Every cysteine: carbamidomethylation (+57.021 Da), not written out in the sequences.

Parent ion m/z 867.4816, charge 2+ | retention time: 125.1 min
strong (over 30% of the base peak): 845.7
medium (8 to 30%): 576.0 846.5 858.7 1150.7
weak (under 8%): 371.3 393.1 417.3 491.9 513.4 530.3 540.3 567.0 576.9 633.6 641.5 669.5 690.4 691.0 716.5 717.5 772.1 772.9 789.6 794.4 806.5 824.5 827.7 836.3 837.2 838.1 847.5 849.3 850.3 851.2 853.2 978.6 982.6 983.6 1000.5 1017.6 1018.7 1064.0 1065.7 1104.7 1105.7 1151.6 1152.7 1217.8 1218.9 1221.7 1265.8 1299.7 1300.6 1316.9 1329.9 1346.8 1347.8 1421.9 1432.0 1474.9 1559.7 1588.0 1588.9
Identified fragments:
717.5: y6
1065.7: y9 +SNF
1221.7: y11 +GV
789.6: y14++ +RSI
669.5: b6
1017.6: b9 +SNF
1104.7: b10 +S
1217.8: b11 +L
1346.8: b12 +E
1474.9: b13 +Q
1588.0: b14 +L
858.7: p-H2O++
1018.7: b9 isotope
1105.7: b10 isotope
1218.9: b11 isotope
1347.8: b12 isotope
1588.9: b14 isotope
ID: (+43.01)-IRSIGVSNFSLEQLK (strong, 85%)
Modified residues: carbamylation on the N-terminus
Elemental formula: C76H128N22O24
Calculated mass: 1732.9472 Da
Precursor mass error: +0.8 ppm
Share of listed intensity explained: 20%
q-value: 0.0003
Taxon: Bacillus subtilis
Neutral mass: 1732.949 Da
Residues whose order the peaks leave open: R2-I4, G5-V6, S7-F9

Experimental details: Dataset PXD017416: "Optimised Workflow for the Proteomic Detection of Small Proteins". The sample material stems from Bacillus subtilis subsp. subtilis str. 168. Experimental condition: strain: 168 trp+; material: cells; extract: Lys-C digest; method: LTQ Orbitrap Elite, CID. Fragmentation technique: CID. The fragment scans are low resolution (about ±0.5 m/z).